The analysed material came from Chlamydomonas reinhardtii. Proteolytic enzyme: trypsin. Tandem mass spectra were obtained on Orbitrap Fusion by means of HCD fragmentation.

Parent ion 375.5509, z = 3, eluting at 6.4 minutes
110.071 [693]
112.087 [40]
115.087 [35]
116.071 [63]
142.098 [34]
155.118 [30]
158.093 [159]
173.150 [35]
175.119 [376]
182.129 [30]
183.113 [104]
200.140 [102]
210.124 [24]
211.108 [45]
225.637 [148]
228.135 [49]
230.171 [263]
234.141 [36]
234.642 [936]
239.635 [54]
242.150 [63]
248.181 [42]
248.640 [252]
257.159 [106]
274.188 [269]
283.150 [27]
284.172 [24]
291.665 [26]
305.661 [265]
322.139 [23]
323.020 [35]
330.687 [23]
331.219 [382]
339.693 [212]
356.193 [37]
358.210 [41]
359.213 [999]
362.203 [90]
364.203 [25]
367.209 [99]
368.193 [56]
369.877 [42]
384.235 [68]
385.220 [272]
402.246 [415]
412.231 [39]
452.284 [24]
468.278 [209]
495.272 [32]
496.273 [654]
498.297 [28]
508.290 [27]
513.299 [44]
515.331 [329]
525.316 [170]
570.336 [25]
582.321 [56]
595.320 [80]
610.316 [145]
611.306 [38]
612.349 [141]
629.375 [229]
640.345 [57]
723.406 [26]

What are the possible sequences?
[TMT6plex]-EHNLQVR, probability 0.99

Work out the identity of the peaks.
359.21: b(1) | 110.07: imm. H | 496.27: b(2) | 402.25: y(3) | 331.22: a(1) | 175.12: y(1) | 515.33: y(4) | 385.22: y(3)-NH3 | 274.19: y(2) | 305.66: b(3)++ | 230.17: whole tag | 248.64: b(2)++ | 629.38: y(5) | 468.28: a(2) | 158.09: y(1)-NH3 | 610.32: b(3) | 612.35: y(5)-NH3 | 257.16: y(2)-NH3 | 200.14: internal NL-CO | 362.20: b(4)++ | 384.24: y(3)-H2O | 242.15: internal LQ | 582.32: a(3) | 239.64: b(2)-H2O++ | 228.14: internal NL | 369.88: precursor-NH3+++ | 112.09: imm. R-NH3 | 356.19: internal NLQ | 723.41: b(4)

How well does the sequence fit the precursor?
From the calculated m/z, 375.5506, an error of +0.7 ppm follows.

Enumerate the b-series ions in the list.
b1, b2, b3 and b4.